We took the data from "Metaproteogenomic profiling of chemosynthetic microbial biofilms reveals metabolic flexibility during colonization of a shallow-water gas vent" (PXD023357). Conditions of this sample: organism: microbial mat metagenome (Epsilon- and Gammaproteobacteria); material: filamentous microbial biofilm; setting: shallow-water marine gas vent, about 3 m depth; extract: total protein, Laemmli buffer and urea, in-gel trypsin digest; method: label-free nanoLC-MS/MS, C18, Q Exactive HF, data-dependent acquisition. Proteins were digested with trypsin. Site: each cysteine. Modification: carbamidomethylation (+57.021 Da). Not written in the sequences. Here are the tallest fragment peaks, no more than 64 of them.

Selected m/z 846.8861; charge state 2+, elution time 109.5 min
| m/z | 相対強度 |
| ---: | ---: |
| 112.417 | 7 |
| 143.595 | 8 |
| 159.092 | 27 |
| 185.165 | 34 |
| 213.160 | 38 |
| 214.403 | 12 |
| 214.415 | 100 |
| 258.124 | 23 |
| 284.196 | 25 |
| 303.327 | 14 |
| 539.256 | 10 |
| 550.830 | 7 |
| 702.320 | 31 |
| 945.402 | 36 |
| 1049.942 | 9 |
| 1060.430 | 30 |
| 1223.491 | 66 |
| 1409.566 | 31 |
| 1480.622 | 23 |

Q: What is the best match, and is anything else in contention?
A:
* LVAWYDNEYGYSGR [0.99]

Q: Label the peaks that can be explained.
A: 539.256 is y5, 702.320 is y6, 945.402 is y8, 1060.430 is y9, 1223.491 is y10, 1409.566 is y11, 1480.622 is y12, 213.160 is b2, 284.196 is b3, 185.165 is a2, 258.124 is int AW, 159.092 is Imm-W

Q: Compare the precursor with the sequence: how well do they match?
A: The m/z calculates to 846.8863, so the error is -0.2 ppm.

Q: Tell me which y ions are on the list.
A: y5, y6, y8, y9, y10, y11 and y12.

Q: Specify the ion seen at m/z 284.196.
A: m/z 284.196 is labelled b3, which refers to the first 3 residues (LVA), charge 1+.